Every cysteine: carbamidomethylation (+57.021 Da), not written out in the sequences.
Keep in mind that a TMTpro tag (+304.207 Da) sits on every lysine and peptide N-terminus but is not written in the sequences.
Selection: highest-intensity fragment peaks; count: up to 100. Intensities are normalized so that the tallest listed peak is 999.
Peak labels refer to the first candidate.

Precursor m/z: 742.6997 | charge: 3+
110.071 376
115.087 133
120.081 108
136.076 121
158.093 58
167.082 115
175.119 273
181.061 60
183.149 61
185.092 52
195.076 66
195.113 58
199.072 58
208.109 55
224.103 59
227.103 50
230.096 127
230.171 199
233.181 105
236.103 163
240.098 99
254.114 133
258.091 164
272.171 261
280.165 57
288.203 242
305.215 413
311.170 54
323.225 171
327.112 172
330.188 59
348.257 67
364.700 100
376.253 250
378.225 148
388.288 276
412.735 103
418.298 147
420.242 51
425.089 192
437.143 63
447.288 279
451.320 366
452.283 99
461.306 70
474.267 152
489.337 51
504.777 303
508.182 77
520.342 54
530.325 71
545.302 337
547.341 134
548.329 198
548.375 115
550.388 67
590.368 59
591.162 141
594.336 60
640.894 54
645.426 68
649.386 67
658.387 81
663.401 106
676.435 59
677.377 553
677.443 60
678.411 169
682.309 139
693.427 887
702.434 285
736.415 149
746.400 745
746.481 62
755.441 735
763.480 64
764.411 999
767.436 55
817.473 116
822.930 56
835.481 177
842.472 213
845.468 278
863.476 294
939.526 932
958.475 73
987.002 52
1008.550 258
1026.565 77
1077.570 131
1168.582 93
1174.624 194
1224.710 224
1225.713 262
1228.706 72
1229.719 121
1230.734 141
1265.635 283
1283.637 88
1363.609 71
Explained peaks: 175.119: y(1) +R, 288.203: y(2) +I, 474.267: y(4) +GE, 545.302: y(5) +A, 658.387: y(6) +L, 755.441: y(7) +P, 378.225: y(7)^2, 842.472: y(8) +S, 939.526: y(9) +P, 1363.609: y(12) +PCS[Phospho], 682.309: y(12)^2, 376.253: b(1) +A, 447.288: b(2) +A, 677.377: b(4) +TE, 764.411: b(5) +S, 863.476: b(6) +V, 158.093: y(1)-17, 412.735: y(8)-18^2, 1008.550: y(10)-98, 504.777: y(10)-98^2, 1168.582: y(11)-98, 1265.635: y(12)-98, 530.325: b(3)-18, 746.400: b(5)-18, 845.468: b(6)-18, 348.257: a(1), 520.342: a(3), 649.386: a(4), 736.415: a(5), 835.481: a(6), 167.082: PS-18 internal, 185.092: PS internal, 230.096: PC-28 internal, 258.091: PC internal, 425.089: PCS[Phospho] internal, 305.215: tag ion
Sequence: AATESVPCS[Phospho]PSPLAGEIR (very high, 99%)
Chemical formula: C85[13C]7H154N23[15N]2O34PS
Calculated monoisotopic mass: 2225.0724 Da
Matched intensity: 53%
Backbone bonds with an ion: 13 of 17
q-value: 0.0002
Protein: Uncharacterized protein C19orf47 (C19orf47, Q8N9M1)

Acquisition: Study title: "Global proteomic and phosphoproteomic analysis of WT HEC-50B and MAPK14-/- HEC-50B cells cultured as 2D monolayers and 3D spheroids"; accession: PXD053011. Material from Homo sapiens was analysed. Experimental condition: strain: HEC-50B; material: cells; time: 12 days culture; extract: phosphopeptides (Fe-NTA enrichment); mixed conditions: wild type and MAPK14 knockout, 2D monolayer and 3D spheroid; fraction: 1. The protease used was trypsin. Instrument: Orbitrap Exploris 480, HCD.